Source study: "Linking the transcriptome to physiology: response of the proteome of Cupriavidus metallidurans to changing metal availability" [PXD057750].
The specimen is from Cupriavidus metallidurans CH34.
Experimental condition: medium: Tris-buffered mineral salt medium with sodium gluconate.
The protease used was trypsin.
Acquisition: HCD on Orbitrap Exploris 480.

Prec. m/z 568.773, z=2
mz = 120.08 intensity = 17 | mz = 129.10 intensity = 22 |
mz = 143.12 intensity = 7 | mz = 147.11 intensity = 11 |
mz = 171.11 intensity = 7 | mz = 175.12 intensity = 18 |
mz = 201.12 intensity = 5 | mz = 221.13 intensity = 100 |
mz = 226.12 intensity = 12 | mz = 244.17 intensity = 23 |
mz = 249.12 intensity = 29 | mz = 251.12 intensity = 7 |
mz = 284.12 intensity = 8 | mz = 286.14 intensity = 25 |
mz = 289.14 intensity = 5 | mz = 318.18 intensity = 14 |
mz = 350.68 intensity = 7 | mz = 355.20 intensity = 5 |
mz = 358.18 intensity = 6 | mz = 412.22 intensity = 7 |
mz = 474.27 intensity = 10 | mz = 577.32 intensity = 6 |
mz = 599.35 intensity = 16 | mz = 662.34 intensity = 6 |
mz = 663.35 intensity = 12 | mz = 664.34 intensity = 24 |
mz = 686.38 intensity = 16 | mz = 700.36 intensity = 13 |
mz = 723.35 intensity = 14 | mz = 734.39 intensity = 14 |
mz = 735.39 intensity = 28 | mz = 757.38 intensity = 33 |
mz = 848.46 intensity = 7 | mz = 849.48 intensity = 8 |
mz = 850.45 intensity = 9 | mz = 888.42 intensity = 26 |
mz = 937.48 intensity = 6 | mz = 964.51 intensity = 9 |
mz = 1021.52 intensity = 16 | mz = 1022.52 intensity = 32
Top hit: TFMGPEGVGNK
Confidence: high
Formula: C49H77N13O16S; Calculated mass: 1135.5332 Da; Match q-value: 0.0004; Protein's organism: Cupriavidus metallidurans; Observed mass: 1135.531 Da; Cleavage: one end was not made by the enzyme; Order taken from the database: T1-F2, P5-E6, G7-V8, G9-N10
Fragment assignments: 147.11 [y1], 318.18 [y3], 474.27 [y5], 700.36 [y7], 350.68 [y7^2], 757.38 [y8], 888.42 [y9], 249.12 [b2], 129.10 [y1-18], 221.13 [a2], 284.12 [GPE internal], 286.14 [EGV internal], 120.08 [F immonium]